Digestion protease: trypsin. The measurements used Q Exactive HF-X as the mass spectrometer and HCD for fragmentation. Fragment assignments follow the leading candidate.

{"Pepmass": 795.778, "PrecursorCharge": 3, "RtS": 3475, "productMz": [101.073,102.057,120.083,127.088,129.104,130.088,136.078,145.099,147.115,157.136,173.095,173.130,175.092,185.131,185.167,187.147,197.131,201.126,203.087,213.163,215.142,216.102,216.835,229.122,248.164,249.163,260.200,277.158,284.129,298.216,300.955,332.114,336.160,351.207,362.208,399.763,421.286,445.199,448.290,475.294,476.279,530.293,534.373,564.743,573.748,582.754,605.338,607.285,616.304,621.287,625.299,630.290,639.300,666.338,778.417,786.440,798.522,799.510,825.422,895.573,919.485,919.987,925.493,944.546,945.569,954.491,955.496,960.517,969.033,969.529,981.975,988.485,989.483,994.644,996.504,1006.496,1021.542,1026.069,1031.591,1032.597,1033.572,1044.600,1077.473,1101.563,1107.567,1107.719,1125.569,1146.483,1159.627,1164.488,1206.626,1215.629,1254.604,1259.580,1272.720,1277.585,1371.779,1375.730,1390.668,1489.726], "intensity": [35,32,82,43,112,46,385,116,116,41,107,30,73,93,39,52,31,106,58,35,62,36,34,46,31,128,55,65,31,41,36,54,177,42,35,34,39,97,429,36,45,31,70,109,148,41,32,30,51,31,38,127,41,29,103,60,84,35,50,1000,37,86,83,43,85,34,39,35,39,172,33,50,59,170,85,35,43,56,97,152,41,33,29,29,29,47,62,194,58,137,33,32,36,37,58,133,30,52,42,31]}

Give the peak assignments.
147.115 y1 +K, 260.200 y2 +L, 187.147 y3++ +I, 1044.600 y10, 1159.627 y11 +D, 1272.720 y12 +I, 1371.779 y13 +V, 969.033 y18++, 173.095 b2 +TA, 336.160 b3 +Y, 129.104 y1-H2O, 130.088 y1-NH3, 960.517 y18-NH3++, 996.504 b9-H2O, 145.099 a2, 102.057 E immonium, 136.078 Y immonium

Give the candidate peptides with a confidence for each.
{"TAYIVTNNHVIDGSDAIEVILK": 0.90}
Likely interfering peptide: AMGIDKSDDGSSILVPPLIISQK/3 at m/z 795.43, with 203.087 b2, 362.208 y3, 475.294 y4, 798.522 y7, 895.573 y8, 994.644 y9, 1077.473 b11, 1277.585 b13, 1390.668 b14